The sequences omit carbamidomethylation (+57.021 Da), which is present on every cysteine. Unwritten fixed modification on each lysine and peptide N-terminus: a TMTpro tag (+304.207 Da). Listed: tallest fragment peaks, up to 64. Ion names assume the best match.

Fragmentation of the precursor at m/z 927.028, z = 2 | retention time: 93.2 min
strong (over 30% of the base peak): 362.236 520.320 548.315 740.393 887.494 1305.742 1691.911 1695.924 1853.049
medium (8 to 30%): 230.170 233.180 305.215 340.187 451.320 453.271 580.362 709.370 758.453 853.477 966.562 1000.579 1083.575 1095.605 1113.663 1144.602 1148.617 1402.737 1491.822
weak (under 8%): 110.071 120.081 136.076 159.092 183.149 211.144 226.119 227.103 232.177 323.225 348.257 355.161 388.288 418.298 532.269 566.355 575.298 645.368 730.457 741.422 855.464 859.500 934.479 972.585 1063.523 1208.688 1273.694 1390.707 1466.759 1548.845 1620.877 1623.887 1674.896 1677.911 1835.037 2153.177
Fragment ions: 451.320 is y1 +K, 580.362 is y2 +E, 740.393 is y3 +C, 853.477 is y4 +L, 966.562 is y5 +L, 1095.605 is y6 +E, 1208.688 is y7 +L, 1305.742 is y8 +P, 1491.822 is y9 +W, 362.236 is b1 +G, 548.315 is b2 +W, 645.368 is b3 +P, 758.453 is b4 +L, 887.494 is b5 +E, 1000.579 is b6 +L, 1113.663 is b7 +L, 1273.694 is b8 +C, 1402.737 is b9 +E, 520.320 is a2, 730.457 is a4, 859.500 is a5, 972.585 is a6, 1853.049 is prec, 183.149 is PL-CO internal, 211.144 is PL internal, 340.187 is PLE internal, 453.271 is PLEL internal, 566.355 is PLELL internal, 159.092 is immonium W, 305.215 is whole tag
Proposed sequence: GWPLELLCEK
Est. probability: 0.80
Close rivals: GWPLELICEK - 0.15

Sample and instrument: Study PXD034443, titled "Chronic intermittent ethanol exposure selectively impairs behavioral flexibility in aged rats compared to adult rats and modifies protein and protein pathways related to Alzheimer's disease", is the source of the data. Species sampled: Rattus norvegicus. Recorded for this sample: material: hippocampus; time: aged (70 weeks old at start); tmt mix: ethanol gavage and water gavage rats; fraction: 12. The digesting enzyme was trypsin. Measurements were performed with Q Exactive HF as the instrument.